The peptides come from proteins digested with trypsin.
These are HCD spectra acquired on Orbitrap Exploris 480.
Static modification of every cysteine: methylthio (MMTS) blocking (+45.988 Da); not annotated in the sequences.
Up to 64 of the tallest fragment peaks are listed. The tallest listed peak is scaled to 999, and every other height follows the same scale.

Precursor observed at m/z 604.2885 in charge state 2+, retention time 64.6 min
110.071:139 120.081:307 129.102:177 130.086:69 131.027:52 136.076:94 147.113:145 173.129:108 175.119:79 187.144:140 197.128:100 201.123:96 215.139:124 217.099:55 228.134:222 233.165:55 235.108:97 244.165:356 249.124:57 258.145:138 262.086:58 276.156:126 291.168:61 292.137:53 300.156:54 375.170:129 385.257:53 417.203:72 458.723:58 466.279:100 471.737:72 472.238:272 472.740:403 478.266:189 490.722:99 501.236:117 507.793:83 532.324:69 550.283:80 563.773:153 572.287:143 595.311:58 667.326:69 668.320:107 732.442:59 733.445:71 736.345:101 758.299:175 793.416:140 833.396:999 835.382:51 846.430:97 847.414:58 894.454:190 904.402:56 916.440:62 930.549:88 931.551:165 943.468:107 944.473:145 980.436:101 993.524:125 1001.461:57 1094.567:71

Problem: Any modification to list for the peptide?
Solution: Yes, the peptide carries oxidation on M3.

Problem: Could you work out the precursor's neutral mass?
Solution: First m/z − 1.00728, then × 2: 1206.562 Da.

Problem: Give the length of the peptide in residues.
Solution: 10 residues long.

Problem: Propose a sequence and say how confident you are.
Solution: LNM[Oxidation]PGELCIR
Estimated probability: 0.99

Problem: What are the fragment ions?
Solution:
ion	m/z
y_1	175.12
y_4	550.28
y_6	736.35
y_7	833.40
y_7++	417.20
y_8	980.44
y_8++	490.72
b_2	228.13
b_3	375.17
y_8-CH4SO	916.44
y_8-CH4SO++	458.72
parent-CH4SO++	572.29
int. GEL	300.16
Looks chimeric with: ITVTSEVPFSK, charge 2, m/z 604.33; its peaks: y_1 147.11, b_2 215.14, y_4 478.27, y_8 894.45, y_9 993.52, y_10 1094.57